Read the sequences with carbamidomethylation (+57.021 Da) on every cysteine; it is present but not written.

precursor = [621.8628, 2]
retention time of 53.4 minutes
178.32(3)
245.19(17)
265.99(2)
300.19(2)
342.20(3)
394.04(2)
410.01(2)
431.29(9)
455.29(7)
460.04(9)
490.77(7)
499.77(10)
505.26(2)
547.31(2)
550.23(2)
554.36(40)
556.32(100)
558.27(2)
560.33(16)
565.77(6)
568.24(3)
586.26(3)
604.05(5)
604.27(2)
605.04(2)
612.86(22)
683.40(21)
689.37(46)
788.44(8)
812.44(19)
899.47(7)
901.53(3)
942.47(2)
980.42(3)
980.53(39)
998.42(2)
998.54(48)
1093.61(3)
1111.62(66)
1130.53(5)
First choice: IVEIVEESVII, 50%; alternatively LVEIVEESVII, 50%
Neutral mass: 1241.711 Da
Ions assigned, assuming the first:
178.32(3) <?>
245.19(17) <y2>
265.99(2) <?>
300.19(2) <int SVI>
342.20(3) <b3>
394.04(2) <?>
410.01(2) <?>
431.29(9) <y4>
455.29(7) <b4>
460.04(9) <?>
490.77(7) <?>
499.77(10) <?>
505.26(2) <?>
547.31(2) <?>
550.23(2) <?>
554.36(40) <b5>
556.32(100) <?>
558.27(2) <?>
560.33(16) <y5>
565.77(6) <?>
568.24(3) <?>
586.26(3) <?>
604.05(5) <?>
604.27(2) <?>
605.04(2) <?>
612.86(22) <precursor-18(2+)>
683.40(21) <b6>
689.37(46) <y6>
788.44(8) <y7>
812.44(19) <b7>
899.47(7) <b8>
901.53(3) <y8>
942.47(2) <?>
980.42(3) <?>
980.53(39) <b9-18>
998.42(2) <?>
998.54(48) <b9>
1093.61(3) <b10-18>
1111.62(66) <b10>
1130.53(5) <?>

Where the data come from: The sample material stems from Staphylococcus aureus. Experimental condition: strain: USA300 JE2; material: cells; medium: tryptic soy agar with 100 mM MgCl2; time: 24 h growth; extract: streptavidin enrichment of probe-labelled proteins. Proteolytic enzyme: trypsin. MS2 spectra: CID, acquired on LTQ Orbitrap.